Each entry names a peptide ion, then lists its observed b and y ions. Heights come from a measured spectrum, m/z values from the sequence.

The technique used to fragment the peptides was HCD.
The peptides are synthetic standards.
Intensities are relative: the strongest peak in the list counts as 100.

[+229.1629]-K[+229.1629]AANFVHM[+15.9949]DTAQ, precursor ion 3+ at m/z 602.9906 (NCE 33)
-----
147.076 100 y1
218.114 7 y2
294.218 1 b1++
319.161 2 y3
329.736 1 b2++
365.255 3 b3++
422.276 6 b4++
495.810 28 b5++
545.345 61 b6++
613.874 41 b7++
687.392 5 b8++
744.905 7 b9++
795.429 5 b10++
990.614 1 b5
1089.682 6 b6
-----

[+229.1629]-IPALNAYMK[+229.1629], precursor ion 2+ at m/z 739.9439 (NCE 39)
-----
343.254 100 b1
376.276 33 y1
440.307 3 b2
507.316 29 y2
511.344 10 b3
568.820 4 y8++
624.428 6 b4
670.380 27 y3
738.471 6 b5
741.417 17 y4
809.508 6 b6
855.460 17 y5
968.544 9 y6
972.572 4 b7
1039.581 6 y7
1103.612 2 b8
1136.634 69 y8
-----

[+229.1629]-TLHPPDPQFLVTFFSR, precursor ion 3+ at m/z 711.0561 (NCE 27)
-----
175.119 4 y1
262.151 1 y2
291.184 13 b3++
331.218 5 b1
339.710 6 b4++
409.219 2 y3
444.302 27 b2
445.750 93 b6++
494.277 2 b7++
556.288 4 y4
558.306 19 b8++
581.361 100 b3
621.338 16 y10++
631.840 14 b9++
657.336 16 y5
678.414 1 b4
688.382 13 b10++
727.377 3 y12++
737.916 7 b11++
756.404 21 y6
775.904 98 y13++
788.440 2 b12++
869.488 20 y7
890.493 17 b6
987.546 3 b7
1016.556 24 y8
1115.605 1 b8
1144.615 5 y9
1241.668 70 y10
1356.695 5 y11
1453.747 8 y12
1550.800 2 y13
-----

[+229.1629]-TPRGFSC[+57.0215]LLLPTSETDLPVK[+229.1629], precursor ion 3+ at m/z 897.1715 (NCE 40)
-----
286.702 2 y3++
292.690 1 b3++
331.218 5 b1
343.244 2 y4++
376.276 49 y1
438.250 2 b6++
475.344 11 y2
518.266 27 b7++
572.397 100 y3
574.808 46 b8++
584.372 2 b3
609.843 2 y9++
631.350 48 b9++
685.481 31 y4
687.892 18 b10++
736.418 1 b11++
786.942 2 b12++
800.508 8 y5
830.458 2 b13++
875.494 1 b6
894.979 1 b14++
901.556 9 y6
945.503 2 b15++
1003.017 3 b16++
1030.598 3 y7
1035.524 6 b7
1117.630 6 y8
1148.608 13 b8
1218.678 5 y9
1261.693 17 b9
1315.731 8 y10
1374.776 9 b10
-----